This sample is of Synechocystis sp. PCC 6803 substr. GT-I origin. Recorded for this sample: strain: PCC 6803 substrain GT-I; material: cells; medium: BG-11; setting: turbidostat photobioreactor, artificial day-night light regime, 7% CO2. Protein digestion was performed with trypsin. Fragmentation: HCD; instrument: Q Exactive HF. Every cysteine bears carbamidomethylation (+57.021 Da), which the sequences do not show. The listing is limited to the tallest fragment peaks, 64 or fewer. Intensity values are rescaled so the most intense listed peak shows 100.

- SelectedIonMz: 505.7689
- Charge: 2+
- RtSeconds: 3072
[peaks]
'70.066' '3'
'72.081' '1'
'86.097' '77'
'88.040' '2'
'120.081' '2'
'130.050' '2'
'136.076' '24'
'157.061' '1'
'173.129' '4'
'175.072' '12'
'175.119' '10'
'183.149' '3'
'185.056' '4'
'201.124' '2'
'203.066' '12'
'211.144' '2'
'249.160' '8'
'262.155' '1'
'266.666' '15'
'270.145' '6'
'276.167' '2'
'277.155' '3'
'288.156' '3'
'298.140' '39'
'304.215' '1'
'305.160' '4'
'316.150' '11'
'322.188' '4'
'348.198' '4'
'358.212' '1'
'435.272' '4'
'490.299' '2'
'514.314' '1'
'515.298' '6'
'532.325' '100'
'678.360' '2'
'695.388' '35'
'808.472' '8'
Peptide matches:
* DSLYPIFR (confidence 99%)
Elemental formula: C48H71N11O13 | Explained intensity: 96% | Backbone bonds with an ion: 6 of 7 | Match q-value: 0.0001 | Observed mass: 1009.523 Da | Stretches of unproven order: D1-S2
Identified fragments: 70.07 = Imm-P, 86.10 = Imm-L/I, 88.04 = a(1), 120.08 = Imm-F, 136.08 = Imm-Y, 173.13 = internal SL-CO, 175.07 = a(2), 175.12 = y(1), 183.15 = internal PI-CO, 185.06 = b(2)-H2O, 201.12 = internal SL, 203.07 = b(2), 211.14 = internal PI, 249.16 = internal LY-CO, 266.67 = y(4)^2+, 277.16 = internal LY, 288.16 = a(3), 298.14 = b(3)-H2O, 305.16 = y(2)-NH3, 316.15 = b(3), 322.19 = y(2), 348.20 = y(5)^2+, 358.21 = internal PIF, 435.27 = y(3), 514.31 = y(4)-H2O, 515.30 = y(4)-NH3, 532.33 = y(4), 678.36 = y(5)-NH3, 695.39 = y(5), 808.47 = y(6)